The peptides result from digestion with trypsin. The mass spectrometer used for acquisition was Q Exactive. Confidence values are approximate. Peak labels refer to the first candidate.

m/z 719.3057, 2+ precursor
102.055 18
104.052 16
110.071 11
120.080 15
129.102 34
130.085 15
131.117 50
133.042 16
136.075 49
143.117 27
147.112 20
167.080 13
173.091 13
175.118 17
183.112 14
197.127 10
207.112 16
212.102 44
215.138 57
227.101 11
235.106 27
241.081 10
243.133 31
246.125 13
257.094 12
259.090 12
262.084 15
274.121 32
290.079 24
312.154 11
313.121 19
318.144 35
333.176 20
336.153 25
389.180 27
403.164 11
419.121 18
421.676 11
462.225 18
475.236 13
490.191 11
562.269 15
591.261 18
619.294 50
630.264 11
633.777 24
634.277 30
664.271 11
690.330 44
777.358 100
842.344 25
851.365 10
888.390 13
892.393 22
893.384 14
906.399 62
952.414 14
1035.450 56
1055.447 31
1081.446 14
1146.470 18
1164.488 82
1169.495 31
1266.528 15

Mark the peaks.
175.118 -> y1 +R | 475.236 -> y4 +GWG | 562.269 -> y5 +S | 619.294 -> y6 +G | 690.330 -> y7 +A | 777.358 -> y8 +S | 389.180 -> y8^2 | 906.399 -> y9 +E | 1035.450 -> y10 +E | 1164.488 -> y11 +E | 274.121 -> b2 +LC[+57.0215] | 403.164 -> b3 +E | 888.390 -> y9-18 | 1146.470 -> y11-18 | 246.125 -> a2 | 419.121 -> int(C[+57.0215]EE) | 102.055 -> imm(E) | 133.042 -> imm(C(cam))

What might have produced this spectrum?
LC[+57.0215]EEESAGSGWGR
P(correct): 99%
Probable co-eluting peptide: AVPNYDSVEEGEK, charge 2, m/z 718.83; its peaks: 147.112 -> y1 | 333.176 -> y3 | 591.261 -> y5 | 1055.447 -> y9 | 1169.495 -> y10